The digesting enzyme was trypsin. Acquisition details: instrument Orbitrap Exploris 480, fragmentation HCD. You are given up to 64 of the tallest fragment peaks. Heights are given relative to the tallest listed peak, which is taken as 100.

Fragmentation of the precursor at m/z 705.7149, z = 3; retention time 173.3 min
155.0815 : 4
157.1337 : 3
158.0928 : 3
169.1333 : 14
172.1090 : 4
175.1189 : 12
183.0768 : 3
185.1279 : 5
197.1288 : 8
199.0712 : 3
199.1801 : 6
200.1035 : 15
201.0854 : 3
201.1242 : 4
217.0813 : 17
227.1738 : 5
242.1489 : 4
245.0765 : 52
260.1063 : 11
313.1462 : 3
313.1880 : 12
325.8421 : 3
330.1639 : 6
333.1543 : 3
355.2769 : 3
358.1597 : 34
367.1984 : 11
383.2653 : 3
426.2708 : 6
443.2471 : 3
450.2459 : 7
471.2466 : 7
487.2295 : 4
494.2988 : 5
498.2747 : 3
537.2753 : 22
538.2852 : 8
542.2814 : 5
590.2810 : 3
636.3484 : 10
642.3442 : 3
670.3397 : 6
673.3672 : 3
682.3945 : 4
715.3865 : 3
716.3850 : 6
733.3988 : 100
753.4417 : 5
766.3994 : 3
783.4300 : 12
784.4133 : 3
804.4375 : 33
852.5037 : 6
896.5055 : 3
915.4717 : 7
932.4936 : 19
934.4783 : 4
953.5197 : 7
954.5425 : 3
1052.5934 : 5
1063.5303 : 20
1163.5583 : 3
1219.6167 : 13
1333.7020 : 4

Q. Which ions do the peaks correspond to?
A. [(175.1189, "y1+"), (450.2459, "y4+"), (537.2753, "y5+"), (636.3484, "y6+"), (733.3988, "y7+"), (367.1984, "y7++"), (804.4375, "y8+"), (932.4936, "y9+"), (1063.5303, "y10+"), (1219.6167, "y12+"), (245.0765, "b2+"), (358.1597, "b3+"), (471.2466, "b4+"), (542.2814, "b5+"), (670.3397, "b6+"), (783.4300, "b7+"), (896.5055, "b8+"), (953.5197, "b9+"), (1052.5934, "b10+"), (158.0928, "y1-NH3+"), (715.3865, "y7-H2O+"), (716.3850, "y7-NH3+"), (915.4717, "y9-NH3+"), (766.3994, "b7-NH3+"), (217.0813, "a2+"), (330.1639, "a3+"), (443.2471, "a4+"), (642.3442, "a6+"), (157.1337, "internal IA-CO"), (169.1333, "internal PV-CO"), (172.1090, "internal AQ-CO"), (185.1279, "internal IA"), (197.1288, "internal PV"), (199.1801, "internal LI-CO"), (200.1035, "internal AQ"), (227.1738, "internal LI"), (242.1489, "internal QL"), (260.1063, "internal MQ"), (313.1880, "internal IAQ"), (383.2653, "internal LLGV"), (426.2708, "internal LIAQ")]

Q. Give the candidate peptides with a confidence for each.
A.
- DELIAQLLGVMQAPVSGFAR - 0.99

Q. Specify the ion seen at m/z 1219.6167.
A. Peak m/z 1219.6167 -> y12+: the last 12 residues (GVMQAPVSGFAR), charge 1+.

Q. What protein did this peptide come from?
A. Large ribosomal subunit protein uL10 (rplJ, Q1LI18), residues 132 to 151.